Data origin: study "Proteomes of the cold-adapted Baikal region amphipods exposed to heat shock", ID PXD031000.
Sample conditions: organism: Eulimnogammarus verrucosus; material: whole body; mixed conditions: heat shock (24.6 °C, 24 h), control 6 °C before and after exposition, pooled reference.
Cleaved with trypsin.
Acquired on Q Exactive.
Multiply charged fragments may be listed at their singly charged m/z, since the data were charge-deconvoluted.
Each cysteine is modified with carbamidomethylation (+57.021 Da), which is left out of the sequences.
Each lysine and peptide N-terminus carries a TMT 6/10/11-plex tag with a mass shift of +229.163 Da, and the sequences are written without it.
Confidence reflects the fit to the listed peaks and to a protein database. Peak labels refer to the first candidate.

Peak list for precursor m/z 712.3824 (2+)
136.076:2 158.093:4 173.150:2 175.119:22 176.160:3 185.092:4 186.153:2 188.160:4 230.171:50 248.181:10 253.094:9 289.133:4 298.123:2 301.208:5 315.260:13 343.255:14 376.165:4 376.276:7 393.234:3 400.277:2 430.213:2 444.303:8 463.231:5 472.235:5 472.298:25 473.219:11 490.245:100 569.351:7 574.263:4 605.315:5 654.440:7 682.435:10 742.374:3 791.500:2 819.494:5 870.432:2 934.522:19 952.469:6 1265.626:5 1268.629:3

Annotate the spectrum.
158.09: y1-NH3+
175.12: y1+
185.09: PS internal
230.17: intact tag
253.09: HD internal
289.13: y2-NH3+
315.26: a1+
343.26: b1+
376.17: y3-NH3+
444.30: a2+
463.23: PIHD internal
472.24: y4-H2O+
472.30: b2+
473.22: y4-NH3+
490.25: y4+
569.35: b3+
654.44: a4+
682.44: b4+
791.50: a5+
819.49: b5+
934.52: b6+
952.47: y8+

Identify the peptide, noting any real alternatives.
IEPIHDPSMR, confident

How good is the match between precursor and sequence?
Calculated m/z: 712.3819; error: +0.7 ppm.

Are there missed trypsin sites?
No missed sites.